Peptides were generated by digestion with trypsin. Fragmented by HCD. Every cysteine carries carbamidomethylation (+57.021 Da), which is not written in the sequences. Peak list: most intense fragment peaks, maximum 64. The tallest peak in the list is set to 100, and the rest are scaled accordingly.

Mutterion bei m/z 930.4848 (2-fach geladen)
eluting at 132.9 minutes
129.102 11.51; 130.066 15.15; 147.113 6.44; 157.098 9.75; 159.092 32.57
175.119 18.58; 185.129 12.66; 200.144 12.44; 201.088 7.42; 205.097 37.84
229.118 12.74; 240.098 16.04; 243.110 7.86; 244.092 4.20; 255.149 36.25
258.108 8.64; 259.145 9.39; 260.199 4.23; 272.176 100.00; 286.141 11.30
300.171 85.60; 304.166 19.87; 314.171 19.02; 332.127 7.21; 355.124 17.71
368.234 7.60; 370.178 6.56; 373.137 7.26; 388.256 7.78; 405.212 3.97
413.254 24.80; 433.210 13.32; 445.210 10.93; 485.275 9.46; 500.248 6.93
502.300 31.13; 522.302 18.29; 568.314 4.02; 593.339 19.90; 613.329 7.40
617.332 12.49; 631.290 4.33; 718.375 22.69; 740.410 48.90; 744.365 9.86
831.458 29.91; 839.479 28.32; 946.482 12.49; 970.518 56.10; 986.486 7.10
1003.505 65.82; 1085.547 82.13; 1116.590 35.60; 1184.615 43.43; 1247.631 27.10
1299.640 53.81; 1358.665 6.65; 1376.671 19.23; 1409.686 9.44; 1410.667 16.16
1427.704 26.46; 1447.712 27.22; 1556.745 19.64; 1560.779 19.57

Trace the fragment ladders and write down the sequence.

The uncharged mass of the precursor at m/z 930.4848 (2+) is 1858.955 Da.

y ladder, starting at 19.018 for water plus a proton, read from the C-terminus:
y1 147.113: +128.095 = K
y2 260.199: +113.086 = L/I
y3 388.256: +128.057 = Q
y4 502.300: +114.044 = N
y5 617.332: +115.032 = D
y6 718.375: +101.043 = T
y7 831.458: +113.083 = L/I
y8 946.482: +115.024 = D
y9 1003.505: +57.023 = G
y10 1116.590: +113.085 = L/I
y11 1247.631: +131.041 = M
y12 1376.671: +129.040 = E
y13 1447.712: +71.041 = A
y14 1560.779: +113.067 = L/I
Remaining mass between the last y ion and MH+: 299.18 = a mass that would fit L/I + W

b ladder, starting at 1.007 for a proton, read from the N-terminus:
b2 300.171: +299.164 = a mass that would fit L/I + W
b3 413.254: +113.083 = L/I
b5 613.329: +200.075 = a mass that would fit A + E
b 1358.665: +745.336 = residues left unassigned

Reading, N- to C-terminus: <gap 299.164>LAEMLGDLTDNQLK (unresolved stretches are given as masses). L is written for L/I.

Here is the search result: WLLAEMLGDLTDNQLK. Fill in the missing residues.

WL accounts for the 299.164 gap (calc. 299.163).
The peptide's calculated mass is 1858.950 Da.

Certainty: 99%
Identified fragments:
147.113,y1
260.199,y2
388.256,y3
502.300,y4
617.332,y5
718.375,y6
831.458,y7
946.482,y8
1003.505,y9
1116.590,y10
1247.631,y11
1376.671,y12
1447.712,y13
1560.779,y14
300.171,b2
413.254,b3
613.329,b5
1358.665,b12
129.102,y1-H2O
485.275,y4-NH3
986.486,y9-NH3
272.176,a2
185.129,internal LA
201.088,internal AE
229.118,internal DL
243.110,internal NQ
286.141,internal LGD
314.171,internal LAE
332.127,internal AEM
445.210,internal LAEM
159.092,imm W
Likely also present: FGVEQDVDMVFASFIR, 2+, precursor 930.45. Ions: y1 175.119, b2 205.097, b3 304.166, b4 433.210, y4 522.302, y5 593.339, y6 740.410, y7 839.479, y8 970.518, y9 1085.547, y10 1184.615, y11 1299.640, y12 1427.704, y13 1556.745